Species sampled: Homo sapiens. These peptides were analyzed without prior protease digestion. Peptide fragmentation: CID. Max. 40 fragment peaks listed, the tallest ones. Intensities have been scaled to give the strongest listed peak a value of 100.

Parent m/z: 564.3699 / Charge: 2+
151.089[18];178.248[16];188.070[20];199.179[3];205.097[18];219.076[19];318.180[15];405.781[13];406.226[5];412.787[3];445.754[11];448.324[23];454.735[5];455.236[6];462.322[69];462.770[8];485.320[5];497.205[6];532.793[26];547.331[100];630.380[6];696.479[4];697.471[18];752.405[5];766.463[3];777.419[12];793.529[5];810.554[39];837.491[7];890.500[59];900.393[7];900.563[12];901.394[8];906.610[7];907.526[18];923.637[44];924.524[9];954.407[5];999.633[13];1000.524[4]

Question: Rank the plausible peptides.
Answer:
  KVTRIVLLW: very high

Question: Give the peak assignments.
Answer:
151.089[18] ?;178.248[16] ?;188.070[20] ?;199.179[3] ?;205.097[18] y1+;219.076[19] ?;318.180[15] y2+;405.781[13] b7++;406.226[5] ?;412.787[3] ?;445.754[11] ?;448.324[23] ?;454.735[5] ?;455.236[6] ?;462.322[69] b8++;462.770[8] ?;485.320[5] b4+;497.205[6] ?;532.793[26] ?;547.331[100] ?;630.380[6] ?;696.479[4] ?;697.471[18] b6+;752.405[5] ?;766.463[3] ?;777.419[12] ?;793.529[5] b7-NH3+;810.554[39] b7+;837.491[7] ?;890.500[59] ?;900.393[7] ?;900.563[12] y7+;901.394[8] ?;906.610[7] b8-NH3+;907.526[18] ?;923.637[44] b8+;924.524[9] ?;954.407[5] ?;999.633[13] y8+;1000.524[4] ?

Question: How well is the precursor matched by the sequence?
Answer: Since the calculated m/z is 564.3686, the error works out to +2.3 ppm.

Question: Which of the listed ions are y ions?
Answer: y1, y2, y7 and y8.

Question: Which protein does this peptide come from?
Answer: Rap guanine nucleotide exchange factor 6 (RAPGEF6, Q8TEU7), residues 473 to 481.

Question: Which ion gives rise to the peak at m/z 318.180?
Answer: m/z 318.180 is identified as y2+, representing the last 2 residues (LW), charge 1+.